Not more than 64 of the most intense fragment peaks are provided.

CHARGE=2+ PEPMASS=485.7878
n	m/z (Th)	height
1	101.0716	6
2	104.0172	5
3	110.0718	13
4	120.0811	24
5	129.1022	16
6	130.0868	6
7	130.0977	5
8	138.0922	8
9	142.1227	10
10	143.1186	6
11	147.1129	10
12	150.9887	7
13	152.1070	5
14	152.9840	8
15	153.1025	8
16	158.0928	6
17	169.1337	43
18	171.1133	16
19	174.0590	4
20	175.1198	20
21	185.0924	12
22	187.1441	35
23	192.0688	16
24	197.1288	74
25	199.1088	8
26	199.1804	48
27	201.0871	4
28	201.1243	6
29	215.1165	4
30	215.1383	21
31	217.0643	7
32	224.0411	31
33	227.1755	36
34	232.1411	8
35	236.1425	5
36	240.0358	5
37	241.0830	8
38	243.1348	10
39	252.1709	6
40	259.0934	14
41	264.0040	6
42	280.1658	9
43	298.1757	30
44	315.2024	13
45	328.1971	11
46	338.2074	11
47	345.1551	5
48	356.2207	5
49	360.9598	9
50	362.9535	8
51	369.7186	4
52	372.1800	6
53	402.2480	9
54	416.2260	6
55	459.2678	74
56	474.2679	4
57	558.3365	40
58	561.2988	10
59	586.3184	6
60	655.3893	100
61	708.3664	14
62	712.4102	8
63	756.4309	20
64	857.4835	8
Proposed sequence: LTTPVGGGIR (0.99)
Source protein: Isocitrate dehydrogenase [NADP] (icd, P39126)
Residues: 94-103
Measured neutral mass: 969.561 Da
Marked peaks:
GI-CO internal	143.1186
y1-NH3	158.0928
GI internal	171.1133
y1	175.1198
a2	187.1441
b2-H2O	197.1288
TP internal	199.1088
b2	215.1383
b3-H2O	298.1757
y7^2	328.1971
y8-H2O^2	369.7186
y4	402.2480
y5	459.2678
y6	558.3365
y7	655.3893
y8	756.4309
y9	857.4835

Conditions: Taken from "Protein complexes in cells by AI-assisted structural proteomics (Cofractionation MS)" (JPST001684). The sample material stems from Bacillus subtilis subsp. subtilis str. 168. Sample details: strain: 168. The digest was prepared with trypsin. Run on Q Exactive.